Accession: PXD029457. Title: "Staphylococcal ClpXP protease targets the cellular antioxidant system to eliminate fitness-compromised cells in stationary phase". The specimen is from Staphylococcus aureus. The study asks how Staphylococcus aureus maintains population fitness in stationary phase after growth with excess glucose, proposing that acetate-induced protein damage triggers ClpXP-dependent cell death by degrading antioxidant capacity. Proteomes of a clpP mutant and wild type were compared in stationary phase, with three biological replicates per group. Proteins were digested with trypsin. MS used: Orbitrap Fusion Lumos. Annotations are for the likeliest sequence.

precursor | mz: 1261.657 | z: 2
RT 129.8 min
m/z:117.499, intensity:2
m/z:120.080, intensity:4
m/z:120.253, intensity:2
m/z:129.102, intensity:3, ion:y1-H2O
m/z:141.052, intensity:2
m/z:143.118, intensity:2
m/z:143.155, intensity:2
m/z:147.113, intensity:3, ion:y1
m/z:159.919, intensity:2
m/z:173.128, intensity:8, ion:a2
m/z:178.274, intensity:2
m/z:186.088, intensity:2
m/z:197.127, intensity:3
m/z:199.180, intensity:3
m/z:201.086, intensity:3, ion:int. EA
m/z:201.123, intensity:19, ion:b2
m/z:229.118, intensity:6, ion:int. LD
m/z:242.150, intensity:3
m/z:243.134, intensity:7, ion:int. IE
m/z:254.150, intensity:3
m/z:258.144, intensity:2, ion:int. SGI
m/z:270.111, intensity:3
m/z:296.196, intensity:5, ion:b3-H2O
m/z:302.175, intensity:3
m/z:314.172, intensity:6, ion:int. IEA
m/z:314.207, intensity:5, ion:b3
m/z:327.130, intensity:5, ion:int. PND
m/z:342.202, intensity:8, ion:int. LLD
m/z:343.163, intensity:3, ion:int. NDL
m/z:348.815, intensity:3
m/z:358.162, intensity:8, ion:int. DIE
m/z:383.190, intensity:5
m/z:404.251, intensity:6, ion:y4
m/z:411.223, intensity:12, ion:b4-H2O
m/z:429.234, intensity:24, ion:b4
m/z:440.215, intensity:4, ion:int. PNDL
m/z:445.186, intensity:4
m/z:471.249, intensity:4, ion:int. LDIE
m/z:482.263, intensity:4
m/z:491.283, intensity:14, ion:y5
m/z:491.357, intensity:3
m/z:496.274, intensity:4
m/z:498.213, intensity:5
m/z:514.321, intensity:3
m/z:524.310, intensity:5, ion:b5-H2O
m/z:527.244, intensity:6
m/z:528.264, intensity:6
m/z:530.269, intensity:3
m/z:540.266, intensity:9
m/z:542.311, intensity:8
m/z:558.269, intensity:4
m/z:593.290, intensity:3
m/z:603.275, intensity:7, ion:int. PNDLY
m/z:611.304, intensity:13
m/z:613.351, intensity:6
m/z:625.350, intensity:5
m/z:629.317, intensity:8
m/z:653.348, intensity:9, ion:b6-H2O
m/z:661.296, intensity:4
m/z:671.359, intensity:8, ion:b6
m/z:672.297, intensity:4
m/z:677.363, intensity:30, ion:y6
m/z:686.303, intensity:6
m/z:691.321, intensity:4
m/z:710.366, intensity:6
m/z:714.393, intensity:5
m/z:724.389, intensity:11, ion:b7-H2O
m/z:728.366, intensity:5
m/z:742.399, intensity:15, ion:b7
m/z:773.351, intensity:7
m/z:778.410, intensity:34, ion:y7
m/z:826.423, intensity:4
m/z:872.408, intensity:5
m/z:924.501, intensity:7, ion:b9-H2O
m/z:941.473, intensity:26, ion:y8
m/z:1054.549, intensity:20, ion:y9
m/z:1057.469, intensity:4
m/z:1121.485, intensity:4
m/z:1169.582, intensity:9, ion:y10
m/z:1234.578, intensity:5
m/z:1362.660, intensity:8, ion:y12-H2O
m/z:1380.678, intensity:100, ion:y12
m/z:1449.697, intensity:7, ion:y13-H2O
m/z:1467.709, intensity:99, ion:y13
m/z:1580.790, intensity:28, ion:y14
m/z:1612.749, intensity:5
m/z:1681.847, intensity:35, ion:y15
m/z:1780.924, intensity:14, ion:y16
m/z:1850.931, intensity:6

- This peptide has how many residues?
  Residues: 23.

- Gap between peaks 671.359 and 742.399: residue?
  Gap: 71.040 | Match: alanine (A) | Residue mass: 71.037

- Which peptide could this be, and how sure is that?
  SLLDIEAVTLSPNDLYTWSSGIK (firm, 99%)

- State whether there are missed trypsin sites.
  No site was missed.

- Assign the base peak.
  At m/z 1380.678 the ion is y12, which denotes the last 12 residues (PNDLYTWSSGIK), charge 1+.

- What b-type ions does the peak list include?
  b2, b3, b4, b6 and b7.